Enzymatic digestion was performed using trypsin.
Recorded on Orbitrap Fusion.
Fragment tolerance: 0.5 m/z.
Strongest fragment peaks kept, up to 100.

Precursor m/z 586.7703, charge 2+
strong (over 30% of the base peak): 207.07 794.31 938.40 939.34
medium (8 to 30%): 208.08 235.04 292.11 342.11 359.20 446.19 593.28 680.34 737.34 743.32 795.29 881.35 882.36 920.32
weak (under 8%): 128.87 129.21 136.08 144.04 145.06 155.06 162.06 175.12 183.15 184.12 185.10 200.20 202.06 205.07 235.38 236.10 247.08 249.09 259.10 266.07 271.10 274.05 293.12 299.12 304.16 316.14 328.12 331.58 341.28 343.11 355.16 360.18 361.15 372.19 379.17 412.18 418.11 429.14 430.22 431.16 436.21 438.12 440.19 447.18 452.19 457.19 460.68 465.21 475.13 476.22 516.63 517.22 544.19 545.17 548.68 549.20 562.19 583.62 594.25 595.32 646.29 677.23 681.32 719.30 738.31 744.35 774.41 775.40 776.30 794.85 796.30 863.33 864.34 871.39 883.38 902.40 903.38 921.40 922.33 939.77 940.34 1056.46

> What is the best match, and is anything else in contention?
SFGSGGSFSPSR, probability 99%

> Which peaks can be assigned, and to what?
m/z 175.12: y1
m/z 359.20: y3
m/z 446.19: y4
m/z 593.28: y5
m/z 680.34: y6
m/z 737.34: y7
m/z 794.31: y8
m/z 881.35: y9
m/z 938.40: y10
m/z 235.04: b2
m/z 292.11: b3
m/z 379.17: b4
m/z 436.21: b5
m/z 342.11: y3-NH3
m/z 429.14: y4-NH3
m/z 719.30: y7-H2O
m/z 776.30: y8-H2O
m/z 863.33: y9-H2O
m/z 920.32: y10-H2O
m/z 274.05: b3-H2O
m/z 418.11: b5-H2O
m/z 475.13: b6-H2O
m/z 562.19: b7-H2O
m/z 207.07: a2
m/z 360.18: y3 13C
m/z 447.18: y4 13C
m/z 594.25: y5 13C
m/z 681.32: y6 13C
m/z 738.31: y7 13C
m/z 882.36: y9 13C
m/z 939.34: y10 13C

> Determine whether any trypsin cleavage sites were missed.
None were missed.

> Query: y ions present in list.
y1, y3, y4, y5, y6, y7, y8, y9 and y10.